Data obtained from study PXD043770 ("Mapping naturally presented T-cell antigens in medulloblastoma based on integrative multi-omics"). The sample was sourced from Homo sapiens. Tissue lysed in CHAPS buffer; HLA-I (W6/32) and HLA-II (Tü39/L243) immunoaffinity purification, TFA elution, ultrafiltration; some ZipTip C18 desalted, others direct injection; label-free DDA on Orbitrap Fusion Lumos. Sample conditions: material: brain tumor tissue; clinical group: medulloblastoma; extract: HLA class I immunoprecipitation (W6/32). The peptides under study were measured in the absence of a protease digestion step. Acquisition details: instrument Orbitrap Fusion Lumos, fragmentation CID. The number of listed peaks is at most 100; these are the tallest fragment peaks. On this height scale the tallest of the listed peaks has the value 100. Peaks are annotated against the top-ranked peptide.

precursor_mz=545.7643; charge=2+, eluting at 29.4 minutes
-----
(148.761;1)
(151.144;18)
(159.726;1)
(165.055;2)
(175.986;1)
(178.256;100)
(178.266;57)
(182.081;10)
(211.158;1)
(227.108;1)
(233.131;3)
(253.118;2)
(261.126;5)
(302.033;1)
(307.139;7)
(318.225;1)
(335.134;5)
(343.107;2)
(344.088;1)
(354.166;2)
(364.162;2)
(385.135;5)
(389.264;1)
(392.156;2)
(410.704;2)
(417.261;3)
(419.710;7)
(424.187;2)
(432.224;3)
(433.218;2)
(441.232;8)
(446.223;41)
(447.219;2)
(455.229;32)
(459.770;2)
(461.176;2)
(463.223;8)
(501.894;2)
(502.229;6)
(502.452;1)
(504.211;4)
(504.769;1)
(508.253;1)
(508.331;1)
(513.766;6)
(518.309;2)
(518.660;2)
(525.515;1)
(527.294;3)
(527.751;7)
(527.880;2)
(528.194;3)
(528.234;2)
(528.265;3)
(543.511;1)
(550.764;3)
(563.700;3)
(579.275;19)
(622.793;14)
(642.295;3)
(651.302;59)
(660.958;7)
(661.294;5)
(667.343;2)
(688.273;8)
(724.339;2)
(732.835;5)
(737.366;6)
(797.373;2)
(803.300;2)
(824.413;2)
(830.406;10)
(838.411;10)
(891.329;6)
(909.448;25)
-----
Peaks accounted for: 182.081 (y1), 253.118 (y2), 354.166 (y3), 667.343 (y6), 830.406 (y7), 261.126 (b2), 424.187 (b3), 737.366 (b6), 838.411 (b7), 419.710 (b7++), 909.448 (b8), 455.229 (b8++), 410.704 (b7-H2O++), 446.223 (b8-H2O++), 233.131 (a2), 513.766 (parent-CH4SO++)
Proposed peptide: M[Oxidation]LYKGQTAY (confidence 0.99)
PTMs: oxidation on M1; Elemental formula: C49H75N11O15S; Precursor error: -2.2 ppm; Explained intensity: 28%; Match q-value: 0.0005; Protein: Zinc finger MYM-type protein 6 (ZMYM6, O95789); Protein positions: 98-106; Taxon: Homo sapiens; Precursor neutral mass: 1089.514 Da; Order taken from the database: M1-L2, K4-Q6